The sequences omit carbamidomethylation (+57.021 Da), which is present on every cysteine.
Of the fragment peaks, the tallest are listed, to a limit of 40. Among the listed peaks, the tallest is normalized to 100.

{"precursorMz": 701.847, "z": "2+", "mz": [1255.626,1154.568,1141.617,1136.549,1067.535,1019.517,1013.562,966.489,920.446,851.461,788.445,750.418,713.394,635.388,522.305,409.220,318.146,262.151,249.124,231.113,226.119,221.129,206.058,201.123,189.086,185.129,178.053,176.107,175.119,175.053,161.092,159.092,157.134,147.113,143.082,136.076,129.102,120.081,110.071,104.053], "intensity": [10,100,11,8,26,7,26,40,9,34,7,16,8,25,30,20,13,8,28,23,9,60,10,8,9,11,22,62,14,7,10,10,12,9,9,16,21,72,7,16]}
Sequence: FTSTDTDIIFSR
Match probability: 99%
Other candidates: none close
Monoisotopic mass: 1401.6776 Da | Matched intensity: 65% | Bonds covered: 11 of 11 | From protein: Tubulin polymerization-promoting protein family member 3 (NEMVEDRAFT_v1g235494, A7SHU5) | Species: Nematostella vectensis | Measured neutral mass: 1401.679 Da | Order not fixed by the main ion series: none
What each peak is:
* 1154.568 = y10
* 120.081 = immonium F
* 221.129 = a2
* 966.489 = y8
* 851.461 = y7
* 522.305 = y4
* 249.124 = b2
* 1067.535 = y9
* 635.388 = y5
* 231.113 = b2-H2O
* 409.220 = y3
* 750.418 = y6
* 175.119 = y1
* 318.146 = b3-H2O
* 1255.626 = y11
* 161.092 = int TS-CO
* 189.086 = int TS
* 1136.549 = y10-H2O
* 262.151 = y2

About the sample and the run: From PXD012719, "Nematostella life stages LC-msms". The sample was prepared from Nematostella vectensis. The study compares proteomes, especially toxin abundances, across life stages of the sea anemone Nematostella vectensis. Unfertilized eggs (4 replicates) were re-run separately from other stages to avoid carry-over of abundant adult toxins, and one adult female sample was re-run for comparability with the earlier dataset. Peptides were produced with trypsin as the protease. Run on Q Exactive. The software merged each recognised isotope cluster into one peak at charge 1.